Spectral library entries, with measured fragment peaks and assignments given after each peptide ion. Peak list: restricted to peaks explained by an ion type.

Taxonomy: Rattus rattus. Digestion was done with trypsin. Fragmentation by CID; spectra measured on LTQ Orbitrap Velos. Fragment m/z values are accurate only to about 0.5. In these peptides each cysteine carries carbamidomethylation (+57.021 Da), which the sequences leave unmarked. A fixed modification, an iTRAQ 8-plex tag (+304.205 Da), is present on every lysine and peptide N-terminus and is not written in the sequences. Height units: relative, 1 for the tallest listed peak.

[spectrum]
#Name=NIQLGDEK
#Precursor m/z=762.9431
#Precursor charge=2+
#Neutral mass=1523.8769
m/z  Relative intensity  annotation
419.36  0.70  b1
420.34  0.14  b1 M+1
451.40  0.30  y1
504.36  0.20  a2
532.38  0.39  b2
533.37  0.08  b2 M+1
562.38  0.32  y2-H2O
580.41  0.76  y2
581.40  0.15  y2 M+1
632.49  0.07  a3
643.49  0.08  b3-NH3
660.47  0.68  b3
661.46  0.16  b3 M+1
695.48  0.09  y3
734.59  0.06  y4-H2O
773.60  0.25  b4
774.59  0.09  b4 M+1
830.59  0.09  b5
848.63  0.07  y5-NH3
865.58  0.32  y5
866.58  0.11  y5 M+1
928.64  0.09  b6-NH3
945.61  1.00  b6
946.61  0.42  b6 M+1
975.61  0.15  y6-H2O
976.62  0.30  y6-NH3
977.56  0.11  y6-NH3 M+1
993.66  0.14  y6
994.62  0.07  y6 M+1
1074.63  0.24  b7
1075.67  0.12  b7 M+1
1106.72  0.28  y7
1107.77  0.09  y7 M+1
Est. probability: 0.99

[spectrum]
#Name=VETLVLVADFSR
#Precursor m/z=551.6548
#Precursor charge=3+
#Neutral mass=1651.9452
m/z  Relative intensity  annotation
175.21  0.04  y1
262.10  0.11  y2
409.37  0.13  y3
410.23  0.03  y3 M+1
423.90  0.55  b5(2+)
453.99  0.04  y8(2+)
480.38  1.00  b6(2+)
506.22  0.09  y4-H2O
515.49  0.10  b2-H2O
524.27  0.54  y4
525.26  0.08  y4 M+1
565.53  0.28  b8(2+)
577.34  0.08  y5-H2O
595.34  0.80  y5
596.38  0.11  y5 M+1
623.04  0.08  b9(2+)
634.55  0.05  b3
676.43  0.02  y6-H2O
694.44  0.44  y6
695.44  0.08  y6 M+1
696.52  0.14  b10(2+)
739.94  0.17  b11(2+)
747.55  0.19  b4
807.53  0.21  y7
808.61  0.05  y7 M+1
846.63  0.44  b5
847.76  0.07  b5 M+1
906.68  0.06  y8
959.73  0.39  b6
960.68  0.10  b6 M+1
Est. probability: 0.99

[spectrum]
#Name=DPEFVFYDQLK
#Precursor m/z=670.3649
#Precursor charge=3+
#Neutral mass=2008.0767
m/z  Relative intensity  annotation
346.83  0.02  y3(2+)
420.32  0.20  b1
421.28  0.02  b1 M+1
446.80  0.14  b5(2+)
451.39  1.00  y1
452.36  0.12  y1 M+1
485.75  0.03  y5(2+)
520.35  0.19  b6(2+)
550.52  0.02  y6-H2O(2+)
559.44  0.09  y6(2+)
564.42  0.38  y2
565.40  0.07  y2 M+1
601.99  0.16  b7(2+)
646.40  0.08  b3
675.52  0.06  y3-NH3
692.53  0.10  y3
723.57  0.07  b9(2+)
780.20  0.81  b10(2+)
790.58  0.04  y4-NH3
793.49  0.25  b4
794.47  0.05  b4 M+1
795.76  0.02  y10(2+)
807.59  0.24  y4
808.62  0.05  y4 M+1
892.55  0.62  b5
893.61  0.20  b5 M+1
970.65  0.12  y5
971.62  0.03  y5 M+1
1039.55  0.37  b6
1040.57  0.13  b6 M+1
1117.63  0.04  y6
1202.65  0.05  b7
1203.66  0.03  b7 M+1
1317.64  0.03  b8
1445.75  0.03  b9
Est. probability: 0.99

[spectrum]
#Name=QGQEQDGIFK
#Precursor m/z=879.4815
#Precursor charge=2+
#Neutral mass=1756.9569
m/z  Relative intensity  annotation
433.35  0.31  b1
451.38  0.24  y1
490.40  0.07  b2
598.46  0.24  y2
618.46  0.14  b3
747.50  0.19  b4
750.50  0.27  y4-H2O
768.58  0.73  y4
769.57  0.20  y4 M+1
990.55  1.00  b6
991.60  0.25  b6 M+1
994.66  0.11  y6-NH3
1047.68  0.12  b7
1048.62  0.07  b7 M+1
1140.76  0.06  y7
1142.77  0.06  b8-H2O
1160.68  0.29  b8
1161.61  0.16  b8 M+1
1289.86  0.05  b9-H2O
1290.69  0.06  b9-NH3
1307.67  0.26  b9
1325.73  0.34  y9
1326.72  0.15  y9 M+1
Est. probability: 0.99